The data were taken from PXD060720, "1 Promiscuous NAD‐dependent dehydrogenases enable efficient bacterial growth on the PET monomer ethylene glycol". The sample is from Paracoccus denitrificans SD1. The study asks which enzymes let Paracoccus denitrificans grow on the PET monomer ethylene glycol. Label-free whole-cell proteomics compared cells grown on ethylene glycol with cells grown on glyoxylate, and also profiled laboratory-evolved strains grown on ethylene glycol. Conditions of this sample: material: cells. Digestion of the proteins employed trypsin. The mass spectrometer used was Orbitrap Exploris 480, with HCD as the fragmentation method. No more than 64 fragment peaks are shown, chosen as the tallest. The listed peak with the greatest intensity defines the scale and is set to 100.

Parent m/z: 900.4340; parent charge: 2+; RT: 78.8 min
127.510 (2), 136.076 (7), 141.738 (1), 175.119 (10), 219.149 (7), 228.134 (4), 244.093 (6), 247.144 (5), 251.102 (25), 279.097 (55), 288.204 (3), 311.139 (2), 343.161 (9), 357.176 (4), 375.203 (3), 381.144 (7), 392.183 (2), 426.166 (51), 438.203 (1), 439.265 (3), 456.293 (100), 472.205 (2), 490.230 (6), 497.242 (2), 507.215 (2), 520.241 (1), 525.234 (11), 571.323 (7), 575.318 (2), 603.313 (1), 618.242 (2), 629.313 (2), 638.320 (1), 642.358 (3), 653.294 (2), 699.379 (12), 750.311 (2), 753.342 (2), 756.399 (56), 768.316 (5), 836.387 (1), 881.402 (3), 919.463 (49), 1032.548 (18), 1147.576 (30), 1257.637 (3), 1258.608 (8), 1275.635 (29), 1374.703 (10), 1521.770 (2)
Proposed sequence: DYFVQDLYGGADPALR [99%]
Mods: none; Molecular formula: C82H118N20O26; Precursor error: +0.5 ppm; From protein: Phosphoenolpyruvate carboxykinase (ATP) (pckA, A1B5Z2); Protein positions: 105-120; Species: Paracoccus denitrificans; Order taken from the database: D1-Y2, P13-A14
Peak assignments:
456.293	y4
756.399	y8
279.097	b2
426.166	b3
919.463	y9
1147.576	y11
1275.635	y12
251.102	a2
1032.548	y10
699.379	y7
525.234	b4
175.119	y1
1374.703	y13
343.161	VQD internal
1258.608	y12-NH3
219.149	FV-CO internal
136.076	imm. Y
571.323	y5
244.093	QD internal
490.230	FVQD internal
247.144	FV internal
768.316	b6
357.176	QDL internal
228.134	VQ internal
881.402	b7
439.265	y4-NH3
375.203	FVQ internal
642.358	y6
288.204	y2
629.313	y12-H2O++
653.294	b5
311.139	YF internal
1521.770	y14
392.183	DLY internal
750.311	b6-H2O
497.242	a4
638.320	y12++
520.241	QDLY internal